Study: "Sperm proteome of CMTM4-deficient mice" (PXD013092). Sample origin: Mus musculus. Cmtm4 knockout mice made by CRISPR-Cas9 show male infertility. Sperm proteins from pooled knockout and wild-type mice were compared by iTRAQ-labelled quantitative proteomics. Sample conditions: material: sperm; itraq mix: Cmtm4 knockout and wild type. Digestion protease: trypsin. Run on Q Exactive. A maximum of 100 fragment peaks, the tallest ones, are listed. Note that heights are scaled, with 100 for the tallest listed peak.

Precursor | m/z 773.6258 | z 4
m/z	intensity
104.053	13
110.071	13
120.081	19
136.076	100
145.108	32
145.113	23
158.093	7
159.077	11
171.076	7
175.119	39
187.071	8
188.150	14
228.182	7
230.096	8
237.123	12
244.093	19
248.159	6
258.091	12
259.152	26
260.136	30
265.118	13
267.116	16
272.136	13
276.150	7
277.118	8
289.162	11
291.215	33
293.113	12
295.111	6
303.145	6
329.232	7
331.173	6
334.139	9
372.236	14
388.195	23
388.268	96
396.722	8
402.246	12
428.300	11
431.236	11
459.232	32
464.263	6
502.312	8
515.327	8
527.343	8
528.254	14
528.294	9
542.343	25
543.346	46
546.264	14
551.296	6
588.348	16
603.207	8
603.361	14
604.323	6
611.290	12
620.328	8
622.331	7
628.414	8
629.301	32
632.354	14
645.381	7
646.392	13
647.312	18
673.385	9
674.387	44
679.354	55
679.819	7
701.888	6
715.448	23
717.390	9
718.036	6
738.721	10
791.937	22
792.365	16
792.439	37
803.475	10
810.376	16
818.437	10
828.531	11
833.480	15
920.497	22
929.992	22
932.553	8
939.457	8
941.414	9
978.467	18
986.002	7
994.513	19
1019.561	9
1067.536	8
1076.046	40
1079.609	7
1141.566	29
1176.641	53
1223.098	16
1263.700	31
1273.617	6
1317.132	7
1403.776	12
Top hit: [iTRAQ4plex]-DAGASTYMYEFEYRPSFVSAMRPK[iTRAQ4plex] [0.99]
Molecular formula: C134[13C]6H207N33[15N]2O40S2; Theoretical neutral mass: 3090.4823 Da; Intensity explained: 53%; Bond coverage: 17 of 23; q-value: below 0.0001; Protein: Carboxylesterase 1D (Ces1d, Q8VCT4); Residues: 437-460; Precursor neutral mass: 3090.474 Da; Order taken from the database: F11-E12, Y13-R14, P15-S16, S19-R22
Identified fragments:
* 291.215 = y1
* 388.268 = y2
* 833.480 = y6
* 932.553 = y7
* 1079.609 = y8
* 1263.700 = y10
* 632.354 = y10++
* 791.937 = y12++
* 528.294 = y12+++
* 929.992 = y14++
* 620.328 = y14+++
* 994.513 = y15++
* 1076.046 = y16++
* 1141.566 = y17++
* 1223.098 = y18++
* 1273.617 = y19++
* 1317.132 = y20++
* 260.136 = b1
* 331.173 = b2
* 388.195 = b3
* 459.232 = b4
* 546.264 = b5
* 647.312 = b6
* 810.376 = b7
* 941.414 = b8
* 527.343 = y3-NH3
* 701.888 = y11-NH3++
* 986.002 = y15-NH3++
* 1067.536 = y16-NH3++
* 528.254 = b5-H2O
* 629.301 = b6-H2O
* 792.365 = b7-H2O
* 431.236 = a4
* 159.077 = int AS
* 237.123 = int TY-CO
* 265.118 = int TY
* 267.116 = int YM-CO
* 277.118 = int EF
* 293.113 = int YE
* 295.111 = int YM
* 104.053 = imm(M)
* 120.081 = imm(F)
* 136.076 = imm(Y)
* 145.108 = tag ion
* 792.439 = y12++ isotope